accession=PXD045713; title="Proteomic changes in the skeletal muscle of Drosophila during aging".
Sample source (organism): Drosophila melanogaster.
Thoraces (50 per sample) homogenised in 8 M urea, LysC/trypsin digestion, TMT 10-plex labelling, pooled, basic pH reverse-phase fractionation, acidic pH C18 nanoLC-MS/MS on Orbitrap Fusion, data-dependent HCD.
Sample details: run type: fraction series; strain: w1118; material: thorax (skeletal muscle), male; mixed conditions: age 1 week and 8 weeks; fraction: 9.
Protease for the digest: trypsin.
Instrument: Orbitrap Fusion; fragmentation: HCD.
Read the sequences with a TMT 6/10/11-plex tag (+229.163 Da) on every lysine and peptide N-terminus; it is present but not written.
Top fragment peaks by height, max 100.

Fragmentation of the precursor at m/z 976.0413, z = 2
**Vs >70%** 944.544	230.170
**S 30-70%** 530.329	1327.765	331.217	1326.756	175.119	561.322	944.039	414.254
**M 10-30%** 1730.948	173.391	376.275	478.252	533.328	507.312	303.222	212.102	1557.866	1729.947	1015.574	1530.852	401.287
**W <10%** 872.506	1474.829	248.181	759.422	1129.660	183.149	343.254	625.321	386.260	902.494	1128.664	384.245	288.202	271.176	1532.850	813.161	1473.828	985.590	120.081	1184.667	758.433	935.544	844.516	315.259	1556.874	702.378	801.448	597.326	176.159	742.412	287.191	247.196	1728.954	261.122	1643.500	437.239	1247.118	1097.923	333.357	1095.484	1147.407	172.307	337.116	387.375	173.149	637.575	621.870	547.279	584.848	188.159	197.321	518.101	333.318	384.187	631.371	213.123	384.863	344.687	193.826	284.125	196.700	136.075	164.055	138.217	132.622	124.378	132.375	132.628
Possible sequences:
* TM(ox)FPTILTVGDELIR 99%
Mods: oxidation on M2
Monoisotopic mass: 1950.0699 Da
Matched intensity: 54%
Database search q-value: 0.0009
Neutral mass: 1950.068 Da
Residues whose order the peaks leave open: P4-T5, G10-D11
Labelled peaks: 120.08 = imm(F) | 175.12 = y1 | 230.17 = intact tag | 271.18 = y2-NH3 | 288.20 = y2 | 303.22 = a1 | 331.22 = b1 | 401.29 = y3 | 414.25 = b2-CH4SO | 478.25 = b2 | 530.33 = y4 | 561.32 = b3-CH4SO | 597.33 = a3 | 625.32 = b3 | 702.38 = y6 | 759.42 = b5-CH4SO | 801.45 = y7 | 872.51 = b6-CH4SO | 902.49 = y8 | 944.04 = prec-CH4SO++ | 985.59 = b7-CH4SO | 1015.57 = y9 | 1128.66 = y10 | 1129.66 = y10 13C | 1326.76 = y12 | 1327.77 = y12 13C | 1473.83 = y13 | 1474.83 = y13 13C | 1556.87 = y14-CH4SO